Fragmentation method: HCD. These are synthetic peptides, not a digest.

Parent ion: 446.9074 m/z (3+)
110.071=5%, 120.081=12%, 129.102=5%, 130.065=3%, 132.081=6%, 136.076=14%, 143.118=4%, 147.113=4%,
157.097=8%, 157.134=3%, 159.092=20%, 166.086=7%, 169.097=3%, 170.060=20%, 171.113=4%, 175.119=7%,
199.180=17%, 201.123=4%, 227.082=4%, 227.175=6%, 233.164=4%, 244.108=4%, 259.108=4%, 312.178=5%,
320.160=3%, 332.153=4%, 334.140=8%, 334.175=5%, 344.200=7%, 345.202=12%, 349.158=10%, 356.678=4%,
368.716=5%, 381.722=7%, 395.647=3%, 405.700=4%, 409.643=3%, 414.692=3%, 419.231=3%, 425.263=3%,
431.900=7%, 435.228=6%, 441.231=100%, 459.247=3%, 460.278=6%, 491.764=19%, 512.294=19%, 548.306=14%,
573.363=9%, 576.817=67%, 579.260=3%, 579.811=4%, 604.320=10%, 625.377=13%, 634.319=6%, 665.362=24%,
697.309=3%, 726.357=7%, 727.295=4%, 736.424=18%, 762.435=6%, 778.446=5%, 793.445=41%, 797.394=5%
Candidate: WGIGYHLSLHR (confidence 0.99)
Molecular formula: C63H91N19O14
Calculated mass: 1337.6993 Da
Intensity explained: 49%
Cleavages seen: 9 of 10
Neutral mass: 1337.700 Da
Labelled peaks: [(110.071, "immonium H"), (136.076, "immonium Y"), (143.118, "internal GI-CO"), (159.092, "immonium W"), (171.113, "internal GI"), (175.119, "y(1)"), (201.123, "internal LS"), (244.108, "b(2)"), (312.178, "y(2)"), (334.175, "internal IGY"), (381.722, "y(6) 2+"), (425.263, "y(3)"), (441.231, "parent-NH3 3+"), (491.764, "y(8) 2+"), (512.294, "y(4)"), (548.306, "y(9) 2+"), (576.817, "y(10) 2+"), (625.377, "y(5)"), (762.435, "y(6)")]